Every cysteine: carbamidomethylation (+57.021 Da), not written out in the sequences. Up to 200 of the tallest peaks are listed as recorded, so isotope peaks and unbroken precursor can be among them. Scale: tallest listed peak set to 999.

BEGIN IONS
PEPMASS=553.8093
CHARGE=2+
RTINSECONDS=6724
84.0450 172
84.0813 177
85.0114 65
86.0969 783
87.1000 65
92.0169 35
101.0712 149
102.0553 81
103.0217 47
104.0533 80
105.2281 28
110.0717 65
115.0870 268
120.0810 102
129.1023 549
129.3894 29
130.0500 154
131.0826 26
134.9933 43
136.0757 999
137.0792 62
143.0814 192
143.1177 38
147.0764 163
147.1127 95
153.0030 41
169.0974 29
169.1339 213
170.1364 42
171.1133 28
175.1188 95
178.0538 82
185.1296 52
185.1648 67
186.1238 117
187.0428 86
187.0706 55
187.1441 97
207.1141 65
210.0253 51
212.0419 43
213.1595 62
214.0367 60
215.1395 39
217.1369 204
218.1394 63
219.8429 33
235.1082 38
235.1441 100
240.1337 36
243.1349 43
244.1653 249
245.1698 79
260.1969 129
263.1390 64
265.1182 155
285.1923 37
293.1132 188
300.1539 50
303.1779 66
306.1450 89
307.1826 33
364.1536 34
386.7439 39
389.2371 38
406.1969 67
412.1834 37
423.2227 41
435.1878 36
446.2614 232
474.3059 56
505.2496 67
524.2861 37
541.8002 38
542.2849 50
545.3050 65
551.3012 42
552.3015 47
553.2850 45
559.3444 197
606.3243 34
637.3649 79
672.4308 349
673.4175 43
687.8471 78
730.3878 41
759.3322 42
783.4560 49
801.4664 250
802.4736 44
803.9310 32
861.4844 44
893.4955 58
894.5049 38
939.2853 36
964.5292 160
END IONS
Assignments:
imm E-H2O	84.0450
imm K-NH3	84.0813
imm L/I	86.0969
imm L/I isotope	87.1000
imm E	102.0553
a2	115.0870
y1-H2O	129.1023
imm Y	136.0757
imm Y isotope	137.0792
b2	143.0814
internal IG-CO	143.1177
y1	147.1127
internal IG	171.1133
internal GE	187.0706
internal AY-CO	207.1141
internal EL-CO	215.1395
internal AY	235.1082
internal EL	243.1349
y2	260.1969
internal YE-CO	265.1182
internal YE	293.1132
internal IGE	300.1539
b3	306.1450
y3	389.2371
internal YEL	406.1969
b4	435.1878
y4	446.2614
y5	559.3444
y6	672.4308
y7-H2O	783.4560
y7	801.4664
y7 isotope	802.4736
y8	964.5292
Call: AAYELIGELK
Chance of being right: 99%
Modified residues: none | Molecular formula: C51H83N11O16 | Calculated mass: 1105.6019 Da | Share of listed intensity explained: 58% | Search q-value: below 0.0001 | Precursor neutral mass: 1105.604 Da | Order taken from the database: none

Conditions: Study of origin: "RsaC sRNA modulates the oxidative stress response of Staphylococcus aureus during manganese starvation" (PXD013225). The sample originates from Staphylococcus aureus. Sample details: material: cytoplasmic proteins; method: label-free nanoLC-MS/MS. Peptides were produced with trypsin as the protease.